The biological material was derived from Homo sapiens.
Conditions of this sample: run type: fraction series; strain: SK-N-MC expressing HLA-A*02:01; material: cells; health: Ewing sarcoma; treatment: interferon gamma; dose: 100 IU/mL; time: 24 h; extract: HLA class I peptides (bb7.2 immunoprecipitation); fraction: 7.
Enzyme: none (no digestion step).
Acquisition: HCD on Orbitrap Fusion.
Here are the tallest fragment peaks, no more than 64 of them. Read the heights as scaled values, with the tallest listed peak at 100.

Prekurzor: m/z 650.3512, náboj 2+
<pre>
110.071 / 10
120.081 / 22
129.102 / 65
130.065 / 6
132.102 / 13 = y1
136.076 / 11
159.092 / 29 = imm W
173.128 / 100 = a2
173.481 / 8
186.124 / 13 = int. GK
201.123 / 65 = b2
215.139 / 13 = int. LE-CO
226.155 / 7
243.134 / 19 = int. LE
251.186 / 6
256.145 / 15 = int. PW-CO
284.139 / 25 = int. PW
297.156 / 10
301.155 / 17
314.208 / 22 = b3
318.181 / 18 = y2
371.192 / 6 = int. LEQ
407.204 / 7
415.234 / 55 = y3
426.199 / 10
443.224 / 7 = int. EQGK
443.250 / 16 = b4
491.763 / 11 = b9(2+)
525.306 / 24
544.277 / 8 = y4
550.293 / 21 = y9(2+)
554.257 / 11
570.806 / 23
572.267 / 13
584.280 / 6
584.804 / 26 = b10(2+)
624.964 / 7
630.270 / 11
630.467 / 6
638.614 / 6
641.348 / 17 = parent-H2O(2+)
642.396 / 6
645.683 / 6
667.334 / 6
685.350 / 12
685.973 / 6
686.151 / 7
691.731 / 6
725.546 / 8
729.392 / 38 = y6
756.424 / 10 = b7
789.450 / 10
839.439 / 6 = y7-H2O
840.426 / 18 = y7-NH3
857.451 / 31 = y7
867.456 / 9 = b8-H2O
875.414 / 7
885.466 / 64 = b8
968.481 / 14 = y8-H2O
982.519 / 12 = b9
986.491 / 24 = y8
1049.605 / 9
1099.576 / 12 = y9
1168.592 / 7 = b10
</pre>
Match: SLLEQGKEPWL
Confidence in the match: 99%
Other candidates: none close
Mods: none
Error: +0.6 ppm
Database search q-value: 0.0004
Protein: Zinc finger protein 140 (ZNF140, P52738)
Order not shown by the fragments: S1-L2, G6-K7